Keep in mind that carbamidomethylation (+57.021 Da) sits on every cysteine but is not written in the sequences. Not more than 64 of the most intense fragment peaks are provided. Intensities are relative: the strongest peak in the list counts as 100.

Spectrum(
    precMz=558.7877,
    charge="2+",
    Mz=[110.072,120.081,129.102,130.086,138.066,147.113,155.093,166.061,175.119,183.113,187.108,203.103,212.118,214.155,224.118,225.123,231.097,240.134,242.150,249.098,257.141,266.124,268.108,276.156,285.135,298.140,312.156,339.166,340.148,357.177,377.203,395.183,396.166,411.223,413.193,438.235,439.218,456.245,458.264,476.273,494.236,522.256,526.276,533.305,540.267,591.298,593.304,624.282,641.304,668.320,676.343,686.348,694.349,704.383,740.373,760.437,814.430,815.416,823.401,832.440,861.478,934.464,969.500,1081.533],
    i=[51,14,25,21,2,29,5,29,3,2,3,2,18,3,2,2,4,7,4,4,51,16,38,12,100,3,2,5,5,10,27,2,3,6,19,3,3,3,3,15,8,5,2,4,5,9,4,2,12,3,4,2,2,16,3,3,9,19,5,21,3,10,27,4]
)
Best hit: FHQLDVTEK
Conf.: 0.99
Mods: none; Chemical formula: C50H77N13O16; Monoisotopic mass: 1115.5611 Da; Intensity explained: 73%; Bonds covered: 8 of 8; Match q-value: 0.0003; Stretches of unproven order: none
Fragment matches: 110.072: H immonium, 120.081: F immonium, 129.102: y1-H2O, 130.086: y1-NH3, 147.113: y1, 203.103: internal TE-CO, 214.155: internal QL-CO, 231.097: internal TE, 242.150: internal QL, 257.141: a2, 266.124: internal HQ, 276.156: y2, 285.135: b2, 357.177: internal QLD, 377.203: y3, 395.183: b3-H2O, 396.166: b3-NH3, 413.193: b3, 456.245: internal QLDV, 458.264: y4-H2O, 476.273: y4, 494.236: internal HQLD, 526.276: b4, 591.298: y5, 624.282: b5-NH3, 641.304: b5, 704.383: y6, 740.373: b6, 814.430: y7-H2O, 815.416: y7-NH3, 832.440: y7, 969.500: y8

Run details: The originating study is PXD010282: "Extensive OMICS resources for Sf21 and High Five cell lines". Species listed for the study: Spodoptera frugiperda and Trichoplusia ni. The sample: strain: Sf21; material: cells; extract: tryptic peptides, high pH reversed-phase prefractionated; method: MaxQuant Andromeda peak list, HCD FTMS. Digest: trypsin. The software merged each recognised isotope cluster into one peak at charge 1.